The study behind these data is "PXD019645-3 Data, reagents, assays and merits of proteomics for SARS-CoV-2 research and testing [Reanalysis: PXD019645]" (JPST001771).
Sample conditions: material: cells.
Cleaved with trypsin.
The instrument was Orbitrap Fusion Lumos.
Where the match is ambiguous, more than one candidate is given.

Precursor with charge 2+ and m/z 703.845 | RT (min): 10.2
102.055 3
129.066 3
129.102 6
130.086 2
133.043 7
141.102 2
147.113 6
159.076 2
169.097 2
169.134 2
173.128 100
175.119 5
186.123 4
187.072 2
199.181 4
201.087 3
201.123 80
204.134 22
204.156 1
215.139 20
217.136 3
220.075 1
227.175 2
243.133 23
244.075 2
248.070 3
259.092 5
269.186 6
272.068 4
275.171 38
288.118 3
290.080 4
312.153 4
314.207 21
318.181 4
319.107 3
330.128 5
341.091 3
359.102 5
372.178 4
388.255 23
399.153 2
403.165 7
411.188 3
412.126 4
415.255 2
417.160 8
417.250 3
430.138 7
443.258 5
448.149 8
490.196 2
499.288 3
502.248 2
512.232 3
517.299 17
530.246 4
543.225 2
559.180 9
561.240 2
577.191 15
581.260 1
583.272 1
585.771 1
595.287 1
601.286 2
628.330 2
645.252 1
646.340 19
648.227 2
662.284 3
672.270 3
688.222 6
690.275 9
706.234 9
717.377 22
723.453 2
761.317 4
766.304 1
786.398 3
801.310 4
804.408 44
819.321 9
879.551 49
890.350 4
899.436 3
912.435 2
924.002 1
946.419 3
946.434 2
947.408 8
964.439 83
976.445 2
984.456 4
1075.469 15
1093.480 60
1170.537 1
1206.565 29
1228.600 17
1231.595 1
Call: SLLEC[Carbamidomethyl]SAEEIAGK
Chance of being right: 0.99
PTMs: carbamidomethylation on C5
Molecular formula: C58H99N15O23S
Explained intensity: 75%
Bond coverage: 11 of 12
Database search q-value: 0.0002
Precursor neutral mass: 1405.675 Da
Residues the ladder does not order: S1-L2
Annotation: 102.06 -> Imm-E; 129.07 -> internal AG; 129.10 -> y1-H2O; 130.09 -> y1-NH3; 133.04 -> Imm-C(cam); 147.11 -> y1; 159.08 -> internal SA; 173.13 -> a2; 186.12 -> y2-H2O; 199.18 -> internal LL-CO; 201.09 -> internal AE; 201.12 -> b2; 204.13 -> y2; 215.14 -> internal LE-CO; 220.08 -> internal C[Carbamidomethyl]S-CO; 227.18 -> internal LL; 243.13 -> internal LE; 248.07 -> internal C[Carbamidomethyl]S; 259.09 -> internal EE; 272.07 -> internal EC[Carbamidomethyl]-H2O; 275.17 -> y3; 288.12 -> internal SAE; 290.08 -> internal EC[Carbamidomethyl]; 314.21 -> b3; 319.11 -> internal C[Carbamidomethyl]SA; 330.13 -> internal AEE; 372.18 -> internal EEI; 388.26 -> y4; 403.17 -> internal LEC[Carbamidomethyl]; 417.16 -> internal SAEE; 448.15 -> internal EC[Carbamidomethyl]SA; 490.20 -> internal LEC[Carbamidomethyl]S; 499.29 -> y5-H2O; 517.30 -> y5; 628.33 -> y6-H2O; 646.34 -> y6; 717.38 -> y7; 786.40 -> y8-H2O; 804.41 -> y8; 946.43 -> y9-H2O; 947.41 -> y9-NH3; 964.44 -> y9; 1075.47 -> y10-H2O; 1093.48 -> y10; 1206.57 -> y11